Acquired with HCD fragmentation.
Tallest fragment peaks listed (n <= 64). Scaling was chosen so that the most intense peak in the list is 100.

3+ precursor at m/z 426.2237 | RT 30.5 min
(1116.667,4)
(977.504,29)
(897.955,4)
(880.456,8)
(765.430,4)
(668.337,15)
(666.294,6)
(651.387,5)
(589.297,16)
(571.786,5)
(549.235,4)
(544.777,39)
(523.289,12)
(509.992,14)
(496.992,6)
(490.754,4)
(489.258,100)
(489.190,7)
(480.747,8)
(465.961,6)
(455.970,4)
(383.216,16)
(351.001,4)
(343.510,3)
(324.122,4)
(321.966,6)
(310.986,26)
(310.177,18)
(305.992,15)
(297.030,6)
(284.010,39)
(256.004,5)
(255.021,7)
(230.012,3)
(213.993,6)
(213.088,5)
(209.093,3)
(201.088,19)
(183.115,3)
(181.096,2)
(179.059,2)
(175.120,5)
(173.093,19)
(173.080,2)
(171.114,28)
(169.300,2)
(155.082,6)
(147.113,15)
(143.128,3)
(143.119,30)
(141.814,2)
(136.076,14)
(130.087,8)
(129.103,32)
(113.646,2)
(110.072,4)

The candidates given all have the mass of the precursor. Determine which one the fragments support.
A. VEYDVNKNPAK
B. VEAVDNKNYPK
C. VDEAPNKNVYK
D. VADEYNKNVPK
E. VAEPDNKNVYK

Option: E; peptide: VAEPDNKNVYK.

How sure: firm
Fragment matches: 129.103 -> y1-H2O | 130.087 -> y1-NH3 | 136.076 -> immonium Y | 143.119 -> a2 | 147.113 -> y1 | 171.114 -> b2 | 173.093 -> internal AE-CO | 201.088 -> internal AE | 213.088 -> internal PD | 310.177 -> y2 | 383.216 -> y6 2+ | 480.747 -> y8-NH3 2+ | 489.258 -> y8 2+ | 523.289 -> y4 | 544.777 -> y9-H2O 2+ | 589.297 -> y10 2+ | 651.387 -> y5 | 668.337 -> internal PDNKNV | 765.430 -> y6 | 880.456 -> y7 | 977.504 -> y8